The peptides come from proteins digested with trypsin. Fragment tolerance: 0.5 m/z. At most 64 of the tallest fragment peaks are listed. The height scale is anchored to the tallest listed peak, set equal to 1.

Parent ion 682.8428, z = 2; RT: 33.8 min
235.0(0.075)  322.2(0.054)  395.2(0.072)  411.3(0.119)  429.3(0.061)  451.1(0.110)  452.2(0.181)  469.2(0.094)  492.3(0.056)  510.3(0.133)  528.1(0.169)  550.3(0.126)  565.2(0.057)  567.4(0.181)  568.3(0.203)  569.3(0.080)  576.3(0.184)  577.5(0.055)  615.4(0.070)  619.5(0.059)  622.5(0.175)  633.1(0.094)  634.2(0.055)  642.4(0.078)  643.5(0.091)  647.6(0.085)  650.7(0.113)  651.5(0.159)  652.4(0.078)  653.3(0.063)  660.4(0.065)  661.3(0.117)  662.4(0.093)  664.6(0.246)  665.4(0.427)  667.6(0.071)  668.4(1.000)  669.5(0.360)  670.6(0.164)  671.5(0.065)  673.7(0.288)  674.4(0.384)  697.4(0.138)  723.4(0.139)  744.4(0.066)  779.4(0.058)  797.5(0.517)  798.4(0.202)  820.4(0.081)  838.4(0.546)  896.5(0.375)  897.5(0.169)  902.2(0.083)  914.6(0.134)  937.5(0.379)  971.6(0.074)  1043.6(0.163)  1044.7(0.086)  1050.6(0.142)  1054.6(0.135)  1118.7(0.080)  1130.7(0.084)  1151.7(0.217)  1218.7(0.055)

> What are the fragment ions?
b2+ = 235.0, b3+ = 322.2, b4-H2O+ = 451.1, b4-NH3+ = 452.2, b4+ = 469.2, b5-H2O+ = 550.3, b5+ = 568.3, b5+ iso1 = 569.3, y6+ = 668.4, y6+ iso1 = 669.5, precursor-H2O++ = 673.7, b6+ = 697.4, y7-H2O+ = 779.4, y7+ = 797.5, y7+ iso1 = 798.4, y8+ = 896.5, y8+ iso1 = 897.5, y9+ = 1043.6, y9+ iso1 = 1044.7, y10+ = 1130.7, b11+ = 1218.7

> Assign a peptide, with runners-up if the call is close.
M[Oxidation]SSFVEPPDIVK (near certain, 99%)

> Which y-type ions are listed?
y6, y7, y8, y9 and y10.